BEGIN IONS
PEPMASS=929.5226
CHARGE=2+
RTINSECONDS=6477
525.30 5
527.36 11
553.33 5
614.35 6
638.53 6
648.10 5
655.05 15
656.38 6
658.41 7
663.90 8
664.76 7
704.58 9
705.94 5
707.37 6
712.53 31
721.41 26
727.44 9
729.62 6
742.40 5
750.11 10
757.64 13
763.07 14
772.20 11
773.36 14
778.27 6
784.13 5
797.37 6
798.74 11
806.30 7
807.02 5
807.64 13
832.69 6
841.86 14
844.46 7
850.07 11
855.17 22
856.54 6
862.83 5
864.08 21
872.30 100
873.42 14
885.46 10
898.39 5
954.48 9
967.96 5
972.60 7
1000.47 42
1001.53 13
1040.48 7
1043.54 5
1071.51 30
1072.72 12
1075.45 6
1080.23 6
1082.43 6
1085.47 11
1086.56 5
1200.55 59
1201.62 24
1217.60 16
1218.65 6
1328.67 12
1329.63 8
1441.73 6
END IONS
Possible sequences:
- DGFPRTVVQAEKLTALL (prob. 99%)
Modifications: none | Theoretical neutral mass: 1857.0360 Da | Precursor mass error: -2.9 ppm | Bonds covered: 6 of 16 | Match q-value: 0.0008 | Source protein: Adenylate kinase (adk1, P33075) | Neutral mass: 1857.031 Da
Peak labels: 658.41 (y6), 712.53 (y13-H2O++ or b13-H2O++), 721.41 (y13++ or b13++), 773.36 (b7), 844.46 (a8), 864.08 (b16++), 872.30 (b8 or y16++), 1000.47 (b9), 1001.53 (b9 iso1), 1043.54 (a10), 1071.51 (b10), 1085.47 (y10), 1086.56 (y10 iso1), 1200.55 (b11), 1201.62 (b11 iso1), 1328.67 (b12), 1329.63 (b12 iso1)

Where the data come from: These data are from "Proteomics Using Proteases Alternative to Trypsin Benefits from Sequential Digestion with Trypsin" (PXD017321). In terms of species, the sample is from Schizosaccharomyces pombe OY26. Sample conditions: strain: oy26; material: whole cell lysate; extract: in-gel digest with AspN. Proteolysis was carried out with Asp-N. Instrument and fragmentation method: LTQ Orbitrap Elite, CID. MS2 resolution: low (0.5 m/z tolerance).